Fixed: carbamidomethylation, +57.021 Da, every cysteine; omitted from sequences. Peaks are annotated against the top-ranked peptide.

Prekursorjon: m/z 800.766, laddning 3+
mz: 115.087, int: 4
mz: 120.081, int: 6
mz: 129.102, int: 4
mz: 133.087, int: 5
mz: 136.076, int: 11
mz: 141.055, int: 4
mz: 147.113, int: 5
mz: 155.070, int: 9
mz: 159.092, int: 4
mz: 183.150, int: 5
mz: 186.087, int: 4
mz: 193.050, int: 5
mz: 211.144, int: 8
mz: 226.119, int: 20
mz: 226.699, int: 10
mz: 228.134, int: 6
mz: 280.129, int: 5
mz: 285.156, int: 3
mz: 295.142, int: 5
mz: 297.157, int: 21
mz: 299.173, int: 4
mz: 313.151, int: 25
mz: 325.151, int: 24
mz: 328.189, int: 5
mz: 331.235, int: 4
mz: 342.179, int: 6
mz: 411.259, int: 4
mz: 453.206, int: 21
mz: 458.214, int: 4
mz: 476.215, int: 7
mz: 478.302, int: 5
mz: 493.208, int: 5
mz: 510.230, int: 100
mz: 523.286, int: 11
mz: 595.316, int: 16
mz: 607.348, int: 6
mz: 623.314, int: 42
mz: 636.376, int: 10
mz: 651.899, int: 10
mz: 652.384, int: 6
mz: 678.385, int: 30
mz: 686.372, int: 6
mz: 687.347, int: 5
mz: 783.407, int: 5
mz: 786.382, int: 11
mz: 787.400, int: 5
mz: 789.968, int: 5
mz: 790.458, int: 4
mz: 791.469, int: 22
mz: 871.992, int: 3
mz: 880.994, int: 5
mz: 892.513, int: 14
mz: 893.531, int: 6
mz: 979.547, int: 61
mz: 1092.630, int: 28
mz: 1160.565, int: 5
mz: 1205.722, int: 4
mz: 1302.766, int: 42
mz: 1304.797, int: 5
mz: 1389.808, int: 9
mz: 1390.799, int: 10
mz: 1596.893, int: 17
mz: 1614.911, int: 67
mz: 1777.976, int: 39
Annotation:
120.08 → immonium F
129.10 → y1-H2O
136.08 → immonium Y
147.11 → y1
183.15 → int(PL-CO)
186.09 → int(QG)
211.14 → int(PL)
226.12 → int(PQ)
228.13 → int(VQ)
285.16 → int(VQG)
295.14 → int(PQS-H2O)
297.16 → a3
299.17 → int(QGL)
313.15 → int(PQS)
325.15 → b3
331.24 → y3
342.18 → int(NVQ)
411.26 → int(SPLL)
453.21 → b4
476.22 → int(YPQS)
478.30 → y4
493.21 → b5-NH3
510.23 → b5
523.29 → int(PQSPL)
595.32 → a6
607.35 → y5
623.31 → b6
636.38 → int(PQSPLL)
678.39 → y6
786.38 → b7
791.47 → y7
892.51 → y8
979.55 → y9
1092.63 → y10
1205.72 → y11
1302.77 → y12
1389.81 → y13
1596.89 → y15-H2O
1614.91 → y15
1777.98 → y16
Leading candidate: (pyro)-QNVQGLYPQSPLLSTIAEFALK - very strong
Modified residues: cyclisation to pyroglutamate on the N-terminus | Molecular formula: C111H174N26O33 | Calculated monoisotopic mass: 2399.2737 Da | Backbone bonds with an ion: 17 of 21 | Precursor neutral mass: 2399.276 Da

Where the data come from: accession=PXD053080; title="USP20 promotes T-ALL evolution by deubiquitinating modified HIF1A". Source organism: Homo sapiens. Peptides were produced with trypsin as the protease. Spectrometer: Orbitrap Exploris 480. Peaks come from MaxQuant's processed lists, in which most multiply charged fragments are given as 1+.